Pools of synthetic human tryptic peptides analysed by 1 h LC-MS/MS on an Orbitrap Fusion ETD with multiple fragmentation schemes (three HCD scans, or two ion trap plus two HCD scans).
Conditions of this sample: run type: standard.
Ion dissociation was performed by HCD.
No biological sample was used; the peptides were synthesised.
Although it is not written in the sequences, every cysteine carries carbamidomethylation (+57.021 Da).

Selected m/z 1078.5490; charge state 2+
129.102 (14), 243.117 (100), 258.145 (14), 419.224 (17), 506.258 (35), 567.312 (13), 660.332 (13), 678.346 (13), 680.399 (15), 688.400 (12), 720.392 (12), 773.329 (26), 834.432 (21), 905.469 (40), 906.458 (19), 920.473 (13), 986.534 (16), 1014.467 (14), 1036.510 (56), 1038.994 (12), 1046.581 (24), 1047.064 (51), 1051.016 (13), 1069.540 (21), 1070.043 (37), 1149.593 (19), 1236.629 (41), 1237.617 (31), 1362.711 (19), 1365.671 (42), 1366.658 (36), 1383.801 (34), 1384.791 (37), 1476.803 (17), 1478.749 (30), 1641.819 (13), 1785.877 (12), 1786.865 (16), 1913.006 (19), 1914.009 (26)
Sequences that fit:
1. GISLGSYLESLMANTISSNAK	almost certain
Mods: none
Formula: C92H154N24O33S
Theoretical neutral mass: 2155.0831 Da
Mass error: +0.2 ppm
Intensity explained: 46%
Observed mass: 2155.083 Da
Fragment matches:
129.102 14 y1-H2O
243.117 100 unassigned
258.145 14 b3
419.224 17 y4
506.258 35 y5
567.312 13 unassigned
660.332 13 b7-H2O
678.346 13 b7
680.399 15 unassigned
688.400 12 unassigned
720.392 12 y7
773.329 26 unassigned
834.432 21 y8
905.469 40 y9
906.458 19 unassigned
920.473 13 b9
986.534 16 unassigned
1014.467 14 unassigned
1036.510 56 y10
1038.994 12 unassigned
1046.581 24 unassigned
1047.064 51 unassigned
1051.016 13 unassigned
1069.540 21 precursor-H2O++
1070.043 37 precursor-NH3++
1149.593 19 y11
1236.629 41 y12
1237.617 31 unassigned
1362.711 19 unassigned
1365.671 42 y13
1366.658 36 unassigned
1383.801 34 unassigned
1384.791 37 unassigned
1476.803 17 unassigned
1478.749 30 y14
1641.819 13 y15
1785.877 12 y17
1786.865 16 unassigned
1913.006 19 unassigned
1914.009 26 unassigned